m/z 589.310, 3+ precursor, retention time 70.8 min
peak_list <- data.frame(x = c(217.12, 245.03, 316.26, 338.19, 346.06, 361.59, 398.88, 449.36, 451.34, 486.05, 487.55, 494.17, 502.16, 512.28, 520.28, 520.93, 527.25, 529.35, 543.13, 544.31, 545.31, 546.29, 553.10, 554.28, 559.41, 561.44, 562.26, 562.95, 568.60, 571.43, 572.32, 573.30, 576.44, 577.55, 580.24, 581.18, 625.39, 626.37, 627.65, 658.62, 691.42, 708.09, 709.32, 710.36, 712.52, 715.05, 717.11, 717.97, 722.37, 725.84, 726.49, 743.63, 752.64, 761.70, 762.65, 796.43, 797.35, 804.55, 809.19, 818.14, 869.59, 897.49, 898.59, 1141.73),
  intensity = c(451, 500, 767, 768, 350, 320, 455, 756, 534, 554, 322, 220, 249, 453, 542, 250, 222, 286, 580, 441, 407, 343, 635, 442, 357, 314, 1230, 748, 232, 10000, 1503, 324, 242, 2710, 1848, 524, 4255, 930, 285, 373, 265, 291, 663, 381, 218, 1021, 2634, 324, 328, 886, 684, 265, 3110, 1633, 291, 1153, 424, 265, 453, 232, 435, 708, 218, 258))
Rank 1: MLAPVLPFTSEEIYR
ID confidence: 99%
Alternatives: n/a
Modified residues: none
Theoretical neutral mass: 1764.9120 Da
Explained intensity: 68%
Bond coverage: 12 of 14
Order taken from the database: P4-V5, Y14-R15
Interpreted peaks: 338.19 y2, 451.34 y3, 580.24 y4, 709.32 y5, 796.43 y6, 897.49 y7, 449.36 y7++, 571.43 y9++, 725.84 y12++, 761.70 y13++, 818.14 y14++, 316.26 b3, 512.28 b5, 625.39 b6, 722.37 b7, 869.59 b8, 529.35 b10++, 715.05 b13++, 691.42 y5-H2O, 717.11 y12-H2O++, 752.64 y13-H2O++, 217.12 a2, 562.26 y9-H2O++ or y4-H2O, 581.18 y4 isotope, 626.37 b6 isotope, 710.36 y5 isotope, 797.35 y6 isotope, 898.59 y7 isotope

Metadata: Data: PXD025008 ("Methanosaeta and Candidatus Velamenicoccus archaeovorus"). Sample conditions: run type: fraction series; organism: Methanosaeta and Candidatus Velamenicoccus archaeovorus (enrichment culture); material: cells; medium: methanogenic medium with limonene as carbon source; extract: 10 000 S pellet (10kS cells); fraction: gel slice 01. Proteins were subjected to digestion with trypsin. Fragment spectra were generated by CID and measured on LTQ Orbitrap Velos. Fragment tolerance: 0.5 m/z.